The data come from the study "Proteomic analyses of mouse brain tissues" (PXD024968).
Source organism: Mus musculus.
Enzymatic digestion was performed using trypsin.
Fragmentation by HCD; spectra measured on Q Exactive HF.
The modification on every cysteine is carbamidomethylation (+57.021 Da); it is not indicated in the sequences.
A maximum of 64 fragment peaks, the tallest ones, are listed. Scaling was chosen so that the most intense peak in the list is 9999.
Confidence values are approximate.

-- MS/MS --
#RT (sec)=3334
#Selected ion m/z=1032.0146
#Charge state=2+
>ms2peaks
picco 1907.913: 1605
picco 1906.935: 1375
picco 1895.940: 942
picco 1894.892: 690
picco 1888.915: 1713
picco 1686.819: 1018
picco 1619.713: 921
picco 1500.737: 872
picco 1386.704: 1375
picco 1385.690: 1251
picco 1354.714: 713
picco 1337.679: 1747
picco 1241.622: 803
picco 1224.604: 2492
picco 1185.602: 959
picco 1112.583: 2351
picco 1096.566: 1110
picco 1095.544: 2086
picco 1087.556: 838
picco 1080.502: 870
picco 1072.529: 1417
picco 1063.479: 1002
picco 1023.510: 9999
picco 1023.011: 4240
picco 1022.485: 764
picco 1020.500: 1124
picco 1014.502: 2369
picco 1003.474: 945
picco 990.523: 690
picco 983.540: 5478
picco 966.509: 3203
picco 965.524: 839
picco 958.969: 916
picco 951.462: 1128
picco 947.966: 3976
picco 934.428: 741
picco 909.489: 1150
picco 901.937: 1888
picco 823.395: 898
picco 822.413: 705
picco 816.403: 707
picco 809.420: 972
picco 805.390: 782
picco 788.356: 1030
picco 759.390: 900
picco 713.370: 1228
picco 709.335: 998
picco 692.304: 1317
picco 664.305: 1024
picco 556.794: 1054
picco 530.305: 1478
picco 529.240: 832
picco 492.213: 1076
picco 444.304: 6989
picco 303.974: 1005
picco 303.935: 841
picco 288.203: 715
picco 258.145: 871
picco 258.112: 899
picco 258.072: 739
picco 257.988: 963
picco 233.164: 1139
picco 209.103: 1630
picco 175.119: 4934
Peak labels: y1 175.12, y3 444.30, y9 983.54, y10 1112.58, y10^2 556.79, y11 1241.62, y12 1354.71, y13^2 759.39, y14^2 816.40, y16^2 901.94, b6 709.34, b7 822.41, b8 951.46, b9 1080.50, b17 1888.92, y6-NH3 713.37, y8-NH3 909.49, y9-H2O 965.52, y9-NH3 966.51, y10-NH3 1095.54, y11-NH3 1224.60, y12-NH3 1337.68, y13-NH3 1500.74, b5-NH3 529.24, b6-NH3 692.30, b7-NH3 805.39, b8-NH3 934.43, b9-NH3 1063.48, a2 233.16, parent-H2O^2 1023.01, parent-NH3^2 1023.51
Putative peptide: FLGNNYLEEGPVGNDIRR - almost certain
Mods: none | Formula: C90H139N27O29 | Theoretical neutral mass: 2062.0232 Da | Precursor error: -4.1 ppm | Share of listed intensity explained: 63% | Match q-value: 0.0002 | Protein match: AMP deaminase 1 (Ampd1, Q3V1D3) | Residues: 698-715 | Protein's organism: Mus musculus | Observed mass: 2062.015 Da | Residues whose order the peaks leave open: F1-L2, G3-N4, G10-D15, I16-R17